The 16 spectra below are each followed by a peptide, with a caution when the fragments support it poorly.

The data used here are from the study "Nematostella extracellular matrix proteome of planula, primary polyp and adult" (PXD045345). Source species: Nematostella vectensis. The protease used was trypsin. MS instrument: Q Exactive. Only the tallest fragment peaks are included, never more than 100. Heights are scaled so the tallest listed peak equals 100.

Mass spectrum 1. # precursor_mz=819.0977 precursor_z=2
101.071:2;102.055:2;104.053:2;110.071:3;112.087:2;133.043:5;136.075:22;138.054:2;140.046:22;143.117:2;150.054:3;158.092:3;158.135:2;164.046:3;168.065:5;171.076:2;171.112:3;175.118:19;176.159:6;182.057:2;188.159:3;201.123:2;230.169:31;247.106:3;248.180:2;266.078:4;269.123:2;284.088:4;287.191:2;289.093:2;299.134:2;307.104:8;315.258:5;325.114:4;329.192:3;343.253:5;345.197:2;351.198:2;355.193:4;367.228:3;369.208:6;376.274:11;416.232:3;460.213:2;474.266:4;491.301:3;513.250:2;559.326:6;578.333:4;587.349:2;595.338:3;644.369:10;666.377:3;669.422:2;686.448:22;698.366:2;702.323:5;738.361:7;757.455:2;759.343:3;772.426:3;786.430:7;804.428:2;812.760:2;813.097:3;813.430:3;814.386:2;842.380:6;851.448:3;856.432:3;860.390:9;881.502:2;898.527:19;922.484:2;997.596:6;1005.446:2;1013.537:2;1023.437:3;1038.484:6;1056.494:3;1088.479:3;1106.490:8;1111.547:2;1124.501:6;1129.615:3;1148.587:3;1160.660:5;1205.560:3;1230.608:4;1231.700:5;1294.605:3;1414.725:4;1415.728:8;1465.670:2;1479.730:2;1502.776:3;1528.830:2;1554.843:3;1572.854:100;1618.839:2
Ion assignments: -
Proposed sequence: none found
Neutral mass: 1636.181 Da

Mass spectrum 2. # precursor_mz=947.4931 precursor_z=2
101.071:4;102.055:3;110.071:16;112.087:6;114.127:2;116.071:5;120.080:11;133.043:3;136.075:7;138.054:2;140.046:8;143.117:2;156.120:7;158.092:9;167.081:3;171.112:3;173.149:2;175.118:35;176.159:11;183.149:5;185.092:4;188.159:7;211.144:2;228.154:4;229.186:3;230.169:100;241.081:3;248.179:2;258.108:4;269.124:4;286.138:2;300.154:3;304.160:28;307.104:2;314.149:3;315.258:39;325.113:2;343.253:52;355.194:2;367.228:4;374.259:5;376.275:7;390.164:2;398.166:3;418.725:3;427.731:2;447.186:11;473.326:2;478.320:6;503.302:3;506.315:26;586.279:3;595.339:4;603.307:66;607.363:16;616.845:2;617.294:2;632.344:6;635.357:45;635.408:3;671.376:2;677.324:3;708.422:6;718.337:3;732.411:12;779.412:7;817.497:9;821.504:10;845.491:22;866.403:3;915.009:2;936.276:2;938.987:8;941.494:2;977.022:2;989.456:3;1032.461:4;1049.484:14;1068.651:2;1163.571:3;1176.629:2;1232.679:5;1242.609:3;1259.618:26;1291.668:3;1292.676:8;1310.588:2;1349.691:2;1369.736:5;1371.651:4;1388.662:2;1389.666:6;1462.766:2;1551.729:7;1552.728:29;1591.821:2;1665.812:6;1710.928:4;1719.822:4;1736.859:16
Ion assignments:
102.055	immonium E
112.087	immonium R-17
120.080	immonium F
136.075	immonium Y
143.117	int GL-28
158.092	y1-17
167.081	int PS-18
171.112	int GL
175.118	y1
183.149	int PI-28
185.092	int PS
211.144	int PI
230.169	intact tag
286.138	int DGL
300.154	int GLE
304.160	y2
315.258	a1
343.253	b1
390.164	int YEP
447.186	int PSFD
478.320	a2
506.315	b2
586.279	y5-17
603.307	y5
607.363	a3
617.294	int PSFDGL
635.357	b3
718.337	y6
732.411	b4
817.497	a5
845.491	b5
1032.461	y9-17
1049.484	y9
1259.618	y11
1291.668	b9
1388.662	y12
1551.729	y13
Proposed sequence: [+229.1629]-IYEPIPSFDGLEER (prob. 98%)
Modified residues: a TMT 6/10/11-plex tag on the N-terminus
Chemical formula: C84[13C]4H133N18[15N]O27
Mass error: -0.3 ppm
Neutral mass: 1892.972 Da
Order not shown by the fragments: P6-F8, G10-E12

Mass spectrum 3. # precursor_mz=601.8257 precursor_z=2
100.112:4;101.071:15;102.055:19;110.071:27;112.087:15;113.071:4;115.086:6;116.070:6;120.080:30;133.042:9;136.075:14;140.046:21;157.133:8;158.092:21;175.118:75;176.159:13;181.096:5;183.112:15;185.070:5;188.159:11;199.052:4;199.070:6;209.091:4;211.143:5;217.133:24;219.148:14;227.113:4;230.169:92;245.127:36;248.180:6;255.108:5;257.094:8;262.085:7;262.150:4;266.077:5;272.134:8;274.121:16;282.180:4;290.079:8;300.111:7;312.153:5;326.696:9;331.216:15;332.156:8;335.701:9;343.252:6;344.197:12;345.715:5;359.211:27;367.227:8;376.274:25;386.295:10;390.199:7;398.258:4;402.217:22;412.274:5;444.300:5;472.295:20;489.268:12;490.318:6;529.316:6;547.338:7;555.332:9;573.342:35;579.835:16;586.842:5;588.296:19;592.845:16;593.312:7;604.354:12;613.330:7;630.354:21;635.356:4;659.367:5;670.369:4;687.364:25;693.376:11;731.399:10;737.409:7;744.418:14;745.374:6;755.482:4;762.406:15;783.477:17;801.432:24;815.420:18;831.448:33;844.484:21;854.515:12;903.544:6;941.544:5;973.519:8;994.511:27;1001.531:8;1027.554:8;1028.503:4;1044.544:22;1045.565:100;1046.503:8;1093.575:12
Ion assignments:
101.071	immonium Q
112.087	immonium R-17
158.092	y1-17
175.118	y1
230.169	intact tag
272.134	y2-17
402.217	b2
588.296	b3
593.312	parent-17^2
659.367	a4
687.364	b4
801.432	y6
815.420	b5
Proposed sequence: [+229.1629]-GDWVQVNR (prob. 65%) / other (prob. 35%)
Neutral mass: 1201.637 Da

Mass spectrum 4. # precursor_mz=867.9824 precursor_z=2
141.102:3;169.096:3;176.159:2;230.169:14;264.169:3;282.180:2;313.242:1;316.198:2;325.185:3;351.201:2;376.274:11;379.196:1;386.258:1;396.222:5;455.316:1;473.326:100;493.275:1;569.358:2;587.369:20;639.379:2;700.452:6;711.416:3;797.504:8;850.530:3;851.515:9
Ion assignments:
230.169	intact tag
851.515	b6-18
Proposed sequence: [+229.1629]-AIVQVEEITAYNR (prob. 60%) / other (prob. 40%)
Neutral mass: 1733.950 Da

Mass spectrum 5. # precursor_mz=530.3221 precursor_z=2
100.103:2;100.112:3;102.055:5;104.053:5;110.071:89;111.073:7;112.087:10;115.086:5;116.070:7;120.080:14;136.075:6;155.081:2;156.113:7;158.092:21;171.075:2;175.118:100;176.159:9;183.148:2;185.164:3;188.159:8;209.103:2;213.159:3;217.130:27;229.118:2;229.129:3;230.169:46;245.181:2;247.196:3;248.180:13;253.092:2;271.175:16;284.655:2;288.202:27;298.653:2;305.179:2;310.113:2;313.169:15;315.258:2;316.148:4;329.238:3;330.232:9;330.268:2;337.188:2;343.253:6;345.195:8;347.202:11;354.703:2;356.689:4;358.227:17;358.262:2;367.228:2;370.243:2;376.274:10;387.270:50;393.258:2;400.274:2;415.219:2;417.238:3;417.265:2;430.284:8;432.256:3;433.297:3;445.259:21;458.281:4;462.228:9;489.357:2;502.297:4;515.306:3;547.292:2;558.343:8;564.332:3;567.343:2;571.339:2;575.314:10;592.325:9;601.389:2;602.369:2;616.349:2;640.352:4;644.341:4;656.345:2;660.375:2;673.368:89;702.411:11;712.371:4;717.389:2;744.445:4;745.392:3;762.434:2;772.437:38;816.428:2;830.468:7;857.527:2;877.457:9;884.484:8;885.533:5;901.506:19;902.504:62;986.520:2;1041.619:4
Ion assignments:
112.087	immonium R-17
158.092	y1-17
175.118	y1
185.164	int VL-28
213.159	int VL
229.118	int LD
230.169	intact tag
271.175	y2-17
288.202	y2
316.148	int SLD
330.232	a1
358.227	b1
370.243	y3-17
387.270	y3
415.219	int SLDV
417.265	a2
445.259	b2
502.297	y4
558.343	b3
656.345	b4-17
673.368	b4
702.411	y6
744.445	a5
772.437	b5
Proposed sequence: [+229.1629]-QSLDVLR (prob. 85%) / other (prob. 15%)
Modified residues: a TMT 6/10/11-plex tag on the N-terminus
Chemical formula: C43[13C]4H83N12[15N]O14
Mass error: +0.9 ppm
Neutral mass: 1058.630 Da
Order not shown by the fragments: none

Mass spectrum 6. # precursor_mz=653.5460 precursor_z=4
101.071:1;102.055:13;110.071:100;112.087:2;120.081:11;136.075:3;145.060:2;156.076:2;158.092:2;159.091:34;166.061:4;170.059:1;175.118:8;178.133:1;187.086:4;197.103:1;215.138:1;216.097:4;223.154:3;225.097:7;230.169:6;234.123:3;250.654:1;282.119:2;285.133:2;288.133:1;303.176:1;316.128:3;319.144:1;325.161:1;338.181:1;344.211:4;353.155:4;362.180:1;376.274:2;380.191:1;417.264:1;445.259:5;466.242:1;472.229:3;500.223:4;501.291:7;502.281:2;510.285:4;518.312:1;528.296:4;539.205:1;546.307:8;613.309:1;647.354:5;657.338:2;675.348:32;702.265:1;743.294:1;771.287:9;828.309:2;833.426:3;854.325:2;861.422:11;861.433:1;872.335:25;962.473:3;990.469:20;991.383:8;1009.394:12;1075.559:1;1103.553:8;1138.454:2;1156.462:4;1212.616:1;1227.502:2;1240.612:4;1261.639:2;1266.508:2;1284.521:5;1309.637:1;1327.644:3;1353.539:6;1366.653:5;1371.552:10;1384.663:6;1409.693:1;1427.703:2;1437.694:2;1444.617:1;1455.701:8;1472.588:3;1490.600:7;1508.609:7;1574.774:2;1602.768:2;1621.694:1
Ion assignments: -
Proposed sequence: unknown
Neutral mass: 2610.155 Da

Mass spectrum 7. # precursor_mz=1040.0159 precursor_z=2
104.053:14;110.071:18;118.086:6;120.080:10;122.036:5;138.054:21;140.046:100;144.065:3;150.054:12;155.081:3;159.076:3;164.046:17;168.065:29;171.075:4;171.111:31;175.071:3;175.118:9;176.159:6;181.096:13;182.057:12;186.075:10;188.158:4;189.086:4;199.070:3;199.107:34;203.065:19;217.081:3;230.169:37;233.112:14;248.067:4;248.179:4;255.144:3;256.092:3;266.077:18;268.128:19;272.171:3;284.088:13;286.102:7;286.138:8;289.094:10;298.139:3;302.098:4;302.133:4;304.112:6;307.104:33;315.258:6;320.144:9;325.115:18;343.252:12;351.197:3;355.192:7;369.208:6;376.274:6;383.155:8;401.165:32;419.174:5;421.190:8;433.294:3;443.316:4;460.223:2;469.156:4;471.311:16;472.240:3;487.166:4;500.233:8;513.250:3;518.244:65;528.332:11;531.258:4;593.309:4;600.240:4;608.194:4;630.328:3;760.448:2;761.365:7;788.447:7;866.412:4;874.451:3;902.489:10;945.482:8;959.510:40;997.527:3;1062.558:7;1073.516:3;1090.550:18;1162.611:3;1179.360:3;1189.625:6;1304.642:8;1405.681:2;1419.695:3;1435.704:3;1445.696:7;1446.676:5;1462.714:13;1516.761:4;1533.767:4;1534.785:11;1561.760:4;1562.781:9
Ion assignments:
104.053	immonium M
118.086	y1
230.169	intact tag
233.112	y2
268.128	int PTS-18
286.102	int TSD-18
286.138	int PTS
302.133	y3-18
304.112	int TSD
315.258	a1
320.144	y3
343.252	b1
401.165	int PTSD
421.190	y4
443.316	a2
471.311	b2
500.233	y5-18
518.244	y5
528.332	b3
760.448	a5
788.447	b5
902.489	b6
959.510	b7
1062.558	a8
1073.516	b8-17
1090.550	b8
1189.625	b9
1304.642	b10
1405.681	b11
1445.696	b12-17
1462.714	b12
Proposed sequence: [+229.1629]-LQGPYNGMVDTGVPTSDV (prob. 99%)
Modified residues: a TMT 6/10/11-plex tag on the N-terminus
Chemical formula: C87[13C]4H144N21[15N]O31S
Mass error: -1.0 ppm
Neutral mass: 2078.017 Da
Order not shown by the fragments: P4-Y5

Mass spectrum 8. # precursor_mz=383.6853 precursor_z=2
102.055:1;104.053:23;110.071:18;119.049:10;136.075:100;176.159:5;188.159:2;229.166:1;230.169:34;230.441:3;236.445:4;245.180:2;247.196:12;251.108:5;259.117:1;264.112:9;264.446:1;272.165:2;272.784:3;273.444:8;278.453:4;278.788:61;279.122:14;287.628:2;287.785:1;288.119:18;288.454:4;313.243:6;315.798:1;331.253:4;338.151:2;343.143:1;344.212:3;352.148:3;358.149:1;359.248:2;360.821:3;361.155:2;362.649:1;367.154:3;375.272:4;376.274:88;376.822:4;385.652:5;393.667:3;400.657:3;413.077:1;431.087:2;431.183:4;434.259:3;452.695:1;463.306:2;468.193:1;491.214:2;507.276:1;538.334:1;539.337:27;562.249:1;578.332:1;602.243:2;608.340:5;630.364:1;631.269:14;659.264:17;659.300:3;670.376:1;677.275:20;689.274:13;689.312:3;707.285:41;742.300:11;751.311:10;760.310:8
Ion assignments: -
Proposed sequence: unidentified
Neutral mass: 765.356 Da

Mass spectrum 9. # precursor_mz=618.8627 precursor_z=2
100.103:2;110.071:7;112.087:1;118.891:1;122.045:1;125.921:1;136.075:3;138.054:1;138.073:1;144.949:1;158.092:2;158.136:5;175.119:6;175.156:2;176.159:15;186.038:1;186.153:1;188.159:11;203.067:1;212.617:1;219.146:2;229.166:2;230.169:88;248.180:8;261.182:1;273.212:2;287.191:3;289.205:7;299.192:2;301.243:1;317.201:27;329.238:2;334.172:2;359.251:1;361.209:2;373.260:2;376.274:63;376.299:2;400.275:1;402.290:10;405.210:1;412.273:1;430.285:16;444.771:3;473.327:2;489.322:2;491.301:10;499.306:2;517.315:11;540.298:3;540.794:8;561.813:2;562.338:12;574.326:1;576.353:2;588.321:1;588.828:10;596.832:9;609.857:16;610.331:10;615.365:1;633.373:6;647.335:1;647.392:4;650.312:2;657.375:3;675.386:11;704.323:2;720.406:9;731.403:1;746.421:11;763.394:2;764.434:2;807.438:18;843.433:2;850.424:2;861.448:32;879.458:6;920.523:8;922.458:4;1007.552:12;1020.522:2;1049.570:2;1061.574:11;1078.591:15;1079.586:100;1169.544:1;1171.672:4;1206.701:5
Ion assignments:
230.169	intact tag
289.205	a1
317.201	b1
359.251	y1-17
376.274	y1
402.290	a2
412.273	b2-18
430.285	b2
489.322	a3
491.301	y2
499.306	b3-18
517.315	b3
562.338	y3
609.857	parent-18^2
615.365	y4-18
633.373	y4
647.392	a5
657.375	b5-18
675.386	b5
720.406	y5
746.421	b6
807.438	y6
843.433	b7-18
861.448	b7
920.523	y7
Proposed sequence: [+229.1629]-SLSSAADK[+229.1629] (prob. 98%)
Modified residues: a TMT 6/10/11-plex tag on the N-terminus and a TMT 6/10/11-plex tag on K8
Chemical formula: C47[13C]8H95N11[15N]2O18
Mass error: -1.5 ppm
Neutral mass: 1235.711 Da
Order not shown by the fragments: none

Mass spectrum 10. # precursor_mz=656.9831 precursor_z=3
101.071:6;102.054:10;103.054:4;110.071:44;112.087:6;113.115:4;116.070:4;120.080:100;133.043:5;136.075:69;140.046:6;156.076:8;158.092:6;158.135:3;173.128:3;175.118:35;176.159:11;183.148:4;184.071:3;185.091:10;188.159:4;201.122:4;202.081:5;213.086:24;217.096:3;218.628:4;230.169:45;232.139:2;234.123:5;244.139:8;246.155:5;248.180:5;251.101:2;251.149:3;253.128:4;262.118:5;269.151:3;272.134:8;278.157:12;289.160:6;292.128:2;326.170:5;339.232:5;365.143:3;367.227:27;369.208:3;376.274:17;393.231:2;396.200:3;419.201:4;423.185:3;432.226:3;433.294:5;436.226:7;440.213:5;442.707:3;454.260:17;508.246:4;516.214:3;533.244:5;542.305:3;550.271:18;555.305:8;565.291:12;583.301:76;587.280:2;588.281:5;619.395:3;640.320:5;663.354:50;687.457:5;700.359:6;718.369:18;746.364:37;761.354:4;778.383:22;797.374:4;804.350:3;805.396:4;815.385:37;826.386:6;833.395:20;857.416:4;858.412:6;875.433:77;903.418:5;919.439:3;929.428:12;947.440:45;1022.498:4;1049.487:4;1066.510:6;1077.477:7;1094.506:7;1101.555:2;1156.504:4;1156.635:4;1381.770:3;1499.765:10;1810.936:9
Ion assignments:
102.054	immonium E
110.071	immonium H
112.087	immonium R-17
120.080	immonium F
136.075	immonium Y
158.092	y1-17
175.118	y1
184.071	int SN-18
185.091	int PD-28
202.081	int SN
213.086	int PD
218.628	b2-18^2
230.169	intact tag
234.123	int NF-28
251.101	int YS
262.118	int NF
272.134	y2-17
289.160	y2
326.170	int PDI
339.232	a1
365.143	int YSN
367.227	b1
419.201	y3-17
436.226	y3
440.213	int PDIN
454.260	b2
533.244	y4-17
550.271	y4
555.305	a3
565.291	b3-18
583.301	b3
587.280	b8-18^2
663.354	y5
718.369	a4
746.364	b4
761.354	y6-17
778.383	y6
805.396	a5
815.385	b5-18
833.395	b5
857.416	y7-18
858.412	y7-17
875.433	y7
919.439	a6
929.428	b6-18
947.440	b6
1022.498	y8
1066.510	a7
1077.477	b7-17
1094.506	b7
Proposed sequence: [+229.1629]-HSEYSNFPDINFNR (prob. 99%)
Modified residues: a TMT 6/10/11-plex tag on the N-terminus
Chemical formula: C85[13C]4H126N23[15N]O27
Mass error: -2.7 ppm
Neutral mass: 1967.927 Da
Order not shown by the fragments: none

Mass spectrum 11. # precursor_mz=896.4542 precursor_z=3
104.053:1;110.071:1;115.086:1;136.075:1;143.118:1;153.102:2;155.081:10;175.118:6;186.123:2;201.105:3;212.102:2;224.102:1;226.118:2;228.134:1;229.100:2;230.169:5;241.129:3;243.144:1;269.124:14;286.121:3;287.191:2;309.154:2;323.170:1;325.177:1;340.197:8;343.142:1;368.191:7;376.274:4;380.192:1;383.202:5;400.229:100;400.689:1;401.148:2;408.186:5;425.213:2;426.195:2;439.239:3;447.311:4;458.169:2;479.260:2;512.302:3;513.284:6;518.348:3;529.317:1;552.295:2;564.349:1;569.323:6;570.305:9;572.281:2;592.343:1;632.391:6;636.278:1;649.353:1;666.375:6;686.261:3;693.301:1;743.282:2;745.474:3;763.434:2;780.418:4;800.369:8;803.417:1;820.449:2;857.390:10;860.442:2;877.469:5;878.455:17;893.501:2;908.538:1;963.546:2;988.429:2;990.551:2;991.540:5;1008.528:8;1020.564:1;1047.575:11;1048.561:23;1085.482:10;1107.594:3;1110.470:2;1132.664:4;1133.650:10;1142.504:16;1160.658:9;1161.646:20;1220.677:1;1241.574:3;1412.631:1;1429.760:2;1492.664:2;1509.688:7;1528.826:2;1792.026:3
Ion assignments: -
Proposed sequence: not identified
Neutral mass: 2686.341 Da

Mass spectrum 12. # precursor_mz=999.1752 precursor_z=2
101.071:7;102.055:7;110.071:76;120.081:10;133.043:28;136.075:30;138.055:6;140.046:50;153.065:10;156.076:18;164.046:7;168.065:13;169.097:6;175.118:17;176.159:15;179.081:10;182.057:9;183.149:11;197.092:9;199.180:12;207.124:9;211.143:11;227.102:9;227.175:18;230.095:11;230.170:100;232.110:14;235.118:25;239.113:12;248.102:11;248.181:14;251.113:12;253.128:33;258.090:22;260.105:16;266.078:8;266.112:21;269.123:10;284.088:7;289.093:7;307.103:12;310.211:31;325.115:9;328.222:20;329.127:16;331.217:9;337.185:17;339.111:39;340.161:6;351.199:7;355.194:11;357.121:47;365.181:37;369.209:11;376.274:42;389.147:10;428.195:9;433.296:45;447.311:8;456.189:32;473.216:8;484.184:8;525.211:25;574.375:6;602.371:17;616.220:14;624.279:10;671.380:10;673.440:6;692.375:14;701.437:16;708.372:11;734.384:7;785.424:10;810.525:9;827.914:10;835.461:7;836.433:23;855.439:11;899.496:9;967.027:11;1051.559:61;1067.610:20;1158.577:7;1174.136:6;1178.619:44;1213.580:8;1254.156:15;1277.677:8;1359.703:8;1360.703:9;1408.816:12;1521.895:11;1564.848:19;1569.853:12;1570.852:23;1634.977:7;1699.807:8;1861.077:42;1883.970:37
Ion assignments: -
Proposed sequence: no peptide assigned
Neutral mass: 1996.336 Da

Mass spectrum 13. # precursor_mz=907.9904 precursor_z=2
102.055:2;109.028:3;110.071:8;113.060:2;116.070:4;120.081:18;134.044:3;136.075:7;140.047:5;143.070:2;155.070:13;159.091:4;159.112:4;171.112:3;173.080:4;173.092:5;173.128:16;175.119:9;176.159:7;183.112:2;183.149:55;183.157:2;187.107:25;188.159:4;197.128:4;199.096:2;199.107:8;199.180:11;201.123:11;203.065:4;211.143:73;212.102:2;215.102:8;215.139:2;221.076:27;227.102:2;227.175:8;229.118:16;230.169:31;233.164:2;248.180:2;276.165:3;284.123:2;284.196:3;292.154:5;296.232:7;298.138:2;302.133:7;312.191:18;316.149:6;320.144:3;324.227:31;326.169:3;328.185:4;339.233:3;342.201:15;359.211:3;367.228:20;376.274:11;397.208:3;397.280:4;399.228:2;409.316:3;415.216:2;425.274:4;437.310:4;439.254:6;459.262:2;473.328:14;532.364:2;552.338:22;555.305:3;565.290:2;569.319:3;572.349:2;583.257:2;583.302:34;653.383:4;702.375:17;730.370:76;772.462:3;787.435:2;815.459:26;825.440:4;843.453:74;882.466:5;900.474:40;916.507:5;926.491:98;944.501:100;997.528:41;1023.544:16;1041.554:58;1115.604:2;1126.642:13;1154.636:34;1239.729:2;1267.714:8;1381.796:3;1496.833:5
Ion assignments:
102.055	immonium E
110.071	immonium H
120.081	immonium F
134.044	y1
159.112	int VS-28
171.112	int TP-28
183.149	int PL-28
187.107	int VS
197.128	int IT-18
199.107	int TP
199.180	int LI-28
201.123	int ID-28
203.065	y2-18
211.143	int PL
215.102	int DV
215.139	int IT
221.076	y2
227.175	int LI
229.118	int ID
230.169	intact tag
302.133	y3-18
312.191	int ITP
320.144	y3
324.227	int PLI
328.185	int IDV
339.233	a1
342.201	int IID
367.228	b1
415.216	int IDVS
425.274	int ITPL
437.310	int PLII
459.262	int FITP
552.338	int PLIID
555.305	a3
565.290	b3-18
583.302	b3
702.375	a4
730.370	b4
815.459	a5
825.440	b5-18
843.453	b5
916.507	a6
926.491	b6-18
944.501	b6
1023.544	b7-18
1041.554	b7
1126.642	a8
1154.636	b8
1239.729	a9
1267.714	b9
Proposed sequence: [+229.1629]-HSEFITPLIIDVSD (prob. 99%)
Modified residues: a TMT 6/10/11-plex tag on the N-terminus
Chemical formula: C80[13C]4H132N17[15N]O26
Mass error: -0.1 ppm
Neutral mass: 1813.966 Da
Order not shown by the fragments: S2-E3, I10-D11

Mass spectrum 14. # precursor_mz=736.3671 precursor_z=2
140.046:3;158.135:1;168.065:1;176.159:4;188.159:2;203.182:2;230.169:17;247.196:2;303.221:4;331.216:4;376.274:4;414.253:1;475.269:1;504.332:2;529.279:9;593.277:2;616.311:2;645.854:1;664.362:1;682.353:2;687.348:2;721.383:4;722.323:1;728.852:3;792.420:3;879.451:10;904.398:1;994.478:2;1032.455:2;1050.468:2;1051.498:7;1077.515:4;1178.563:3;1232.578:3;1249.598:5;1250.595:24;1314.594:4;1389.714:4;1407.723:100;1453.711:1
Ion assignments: -
Proposed sequence: unidentified
Neutral mass: 1470.720 Da

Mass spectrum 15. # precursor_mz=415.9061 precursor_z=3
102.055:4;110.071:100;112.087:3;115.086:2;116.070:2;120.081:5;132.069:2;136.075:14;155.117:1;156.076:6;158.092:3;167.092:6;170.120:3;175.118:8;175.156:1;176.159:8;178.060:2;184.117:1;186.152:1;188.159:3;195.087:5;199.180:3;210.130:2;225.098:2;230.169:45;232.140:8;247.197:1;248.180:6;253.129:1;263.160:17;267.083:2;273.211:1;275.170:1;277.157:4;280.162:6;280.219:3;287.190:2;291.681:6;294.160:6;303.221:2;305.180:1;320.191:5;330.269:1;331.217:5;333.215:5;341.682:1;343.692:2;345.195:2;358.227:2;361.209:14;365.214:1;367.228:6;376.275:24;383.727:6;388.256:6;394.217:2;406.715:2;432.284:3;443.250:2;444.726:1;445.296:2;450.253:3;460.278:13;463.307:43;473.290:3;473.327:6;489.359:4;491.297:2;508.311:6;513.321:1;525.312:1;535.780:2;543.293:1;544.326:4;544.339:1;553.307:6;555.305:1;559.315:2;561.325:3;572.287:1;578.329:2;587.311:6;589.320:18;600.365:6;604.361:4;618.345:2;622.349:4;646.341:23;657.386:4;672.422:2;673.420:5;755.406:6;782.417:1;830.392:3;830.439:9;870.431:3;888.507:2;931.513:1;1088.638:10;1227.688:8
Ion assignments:
102.055	immonium E
110.071	immonium H
167.092	int GH-28
195.087	int GH
225.098	int HS
230.169	intact tag
291.681	y3-18^2
320.191	y4-18^2
333.215	a1
361.209	b1
376.275	y1
432.284	a2
443.250	y6^2
445.296	y2-18
460.278	b2
463.307	y2
561.325	a3
589.320	b3
600.365	y3
618.345	a4
646.341	b4
657.386	y4
870.431	b6
Proposed sequence: [+229.1629]-MVEGHSK[+229.1629] (prob. 90%)
Modified residues: a TMT 6/10/11-plex tag on the N-terminus and a TMT 6/10/11-plex tag on K7
Chemical formula: C48[13C]8H94N12[15N]2O15S
Mass error: +0.9 ppm
Neutral mass: 1244.696 Da
Order not shown by the fragments: none

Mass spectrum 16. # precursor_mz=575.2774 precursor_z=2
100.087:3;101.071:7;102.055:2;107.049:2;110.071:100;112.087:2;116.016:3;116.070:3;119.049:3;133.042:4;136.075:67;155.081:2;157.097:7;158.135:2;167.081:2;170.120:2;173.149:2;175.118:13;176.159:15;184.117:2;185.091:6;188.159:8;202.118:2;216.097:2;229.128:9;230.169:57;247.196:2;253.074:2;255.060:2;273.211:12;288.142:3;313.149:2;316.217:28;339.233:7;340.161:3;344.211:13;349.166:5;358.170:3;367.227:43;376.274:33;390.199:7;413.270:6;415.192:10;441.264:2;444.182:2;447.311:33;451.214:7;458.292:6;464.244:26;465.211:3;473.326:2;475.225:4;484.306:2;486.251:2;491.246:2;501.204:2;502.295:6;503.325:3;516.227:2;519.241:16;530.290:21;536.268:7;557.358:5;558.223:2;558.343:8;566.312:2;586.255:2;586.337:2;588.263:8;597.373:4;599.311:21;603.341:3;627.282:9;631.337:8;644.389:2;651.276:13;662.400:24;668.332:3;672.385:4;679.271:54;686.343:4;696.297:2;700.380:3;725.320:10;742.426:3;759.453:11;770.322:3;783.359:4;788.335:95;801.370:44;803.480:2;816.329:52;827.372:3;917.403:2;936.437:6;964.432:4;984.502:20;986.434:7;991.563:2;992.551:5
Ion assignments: -
Proposed sequence: no confident match
Neutral mass: 1148.540 Da